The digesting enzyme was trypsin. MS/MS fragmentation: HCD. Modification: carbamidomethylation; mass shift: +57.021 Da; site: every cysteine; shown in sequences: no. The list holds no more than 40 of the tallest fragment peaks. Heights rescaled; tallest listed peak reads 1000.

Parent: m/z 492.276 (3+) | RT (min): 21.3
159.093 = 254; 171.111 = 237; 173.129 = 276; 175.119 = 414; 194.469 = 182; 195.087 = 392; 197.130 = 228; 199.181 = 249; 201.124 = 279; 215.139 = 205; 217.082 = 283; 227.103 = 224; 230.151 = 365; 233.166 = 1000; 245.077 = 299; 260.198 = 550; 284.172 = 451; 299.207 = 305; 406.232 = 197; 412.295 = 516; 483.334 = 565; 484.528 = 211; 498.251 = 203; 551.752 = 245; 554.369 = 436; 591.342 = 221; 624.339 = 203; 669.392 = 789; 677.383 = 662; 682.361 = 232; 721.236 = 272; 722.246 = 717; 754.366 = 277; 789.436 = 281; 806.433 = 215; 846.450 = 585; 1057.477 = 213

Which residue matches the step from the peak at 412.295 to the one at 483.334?
The residue matching the gap of 71.039 is alanine (A), residue mass 71.037.

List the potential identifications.
KGILAADESTQTIK
Confidence: high, 99%

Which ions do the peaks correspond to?
233.166 → b5-H2O 2+
260.198 → y2
299.207 → b3
412.295 → b4
483.334 → b5
554.369 → b6
669.392 → b7
677.383 → y6
806.433 → y7